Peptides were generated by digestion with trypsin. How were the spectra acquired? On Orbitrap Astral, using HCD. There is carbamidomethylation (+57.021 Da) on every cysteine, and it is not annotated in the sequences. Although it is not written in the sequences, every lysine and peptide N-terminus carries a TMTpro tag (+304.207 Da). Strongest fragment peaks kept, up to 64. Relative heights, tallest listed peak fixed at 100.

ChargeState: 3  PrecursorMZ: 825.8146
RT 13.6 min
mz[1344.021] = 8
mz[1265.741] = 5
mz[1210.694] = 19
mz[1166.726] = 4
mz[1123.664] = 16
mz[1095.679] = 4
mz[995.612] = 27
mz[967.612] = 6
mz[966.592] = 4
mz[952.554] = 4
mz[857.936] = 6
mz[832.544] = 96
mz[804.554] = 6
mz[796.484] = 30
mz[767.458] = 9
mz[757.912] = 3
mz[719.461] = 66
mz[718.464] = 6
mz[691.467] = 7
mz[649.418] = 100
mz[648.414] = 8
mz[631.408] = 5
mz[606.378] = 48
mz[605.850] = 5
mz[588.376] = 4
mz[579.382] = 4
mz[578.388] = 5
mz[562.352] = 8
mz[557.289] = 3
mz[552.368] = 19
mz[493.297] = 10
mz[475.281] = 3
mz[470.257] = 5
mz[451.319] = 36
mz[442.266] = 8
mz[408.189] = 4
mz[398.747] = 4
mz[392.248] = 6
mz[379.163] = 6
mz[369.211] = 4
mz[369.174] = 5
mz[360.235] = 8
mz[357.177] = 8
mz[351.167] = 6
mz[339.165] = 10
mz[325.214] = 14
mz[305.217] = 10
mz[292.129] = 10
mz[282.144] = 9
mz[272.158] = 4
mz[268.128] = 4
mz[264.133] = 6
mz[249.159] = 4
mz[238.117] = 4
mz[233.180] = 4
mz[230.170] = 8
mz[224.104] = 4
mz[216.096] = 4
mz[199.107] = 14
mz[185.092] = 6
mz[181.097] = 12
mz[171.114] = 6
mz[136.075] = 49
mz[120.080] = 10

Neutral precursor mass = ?
The neutral mass is 2474.422 Da, from (m/z − 1.00728) × 3.

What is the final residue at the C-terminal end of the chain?
K (lysine).

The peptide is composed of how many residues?
17 residues in total.

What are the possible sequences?
STLLLYQSPTTGLFPTK 99%

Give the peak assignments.
120.08 immonium F, 136.08 immonium Y, 171.11 int(GL), 181.10 int(PT-H2O), 185.09 int(SP), 199.11 int(PT), 216.10 int(QS), 264.13 int(YQ-CO), 272.16 int(TGL), 292.13 int(YQ), 325.21 y3++, 357.18 int(PTTG), 379.16 int(YQS), 392.25 b1, 398.75 y4++, 451.32 y1, 470.26 int(PTTGL), 475.28 b2-H2O, 493.30 b2, 552.37 y2, 578.39 a3, 606.38 b3, 631.41 y3-H2O, 649.42 y3, 691.47 a4, 719.46 b4, 796.48 y4, 804.55 a5, 832.54 b5, 966.59 y6, 967.61 a6, 995.61 b6, 1123.66 b7, 1210.69 b8, 1265.74 y9

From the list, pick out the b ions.
b1, b2, b3, b4, b5, b6, b7 and b8.